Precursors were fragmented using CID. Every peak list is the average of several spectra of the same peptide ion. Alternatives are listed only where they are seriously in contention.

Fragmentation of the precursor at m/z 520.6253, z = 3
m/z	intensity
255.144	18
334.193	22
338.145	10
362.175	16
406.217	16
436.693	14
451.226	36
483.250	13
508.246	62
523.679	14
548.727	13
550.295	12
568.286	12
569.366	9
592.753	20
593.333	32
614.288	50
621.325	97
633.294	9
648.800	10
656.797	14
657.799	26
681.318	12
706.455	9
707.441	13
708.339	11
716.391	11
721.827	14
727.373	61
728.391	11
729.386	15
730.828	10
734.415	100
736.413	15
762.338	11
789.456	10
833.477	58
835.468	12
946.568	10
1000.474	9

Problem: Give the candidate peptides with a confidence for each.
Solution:
1. AHELGLLVLMDIVH [99%]

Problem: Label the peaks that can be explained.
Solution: {"734.415": "b7", "621.325": "b6", "508.246": "b5", "727.373": "y6", "833.477": "b8", "614.288": "y5", "451.226": "b4", "593.333": "a6", "255.144": "y2", "483.250": "y4", "716.391": "b7-H2O", "338.145": "b3", "946.568": "b9"}

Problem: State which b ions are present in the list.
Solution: b3, b4, b5, b6, b7, b8 and b9.

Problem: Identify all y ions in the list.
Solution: y2, y4, y5 and y6.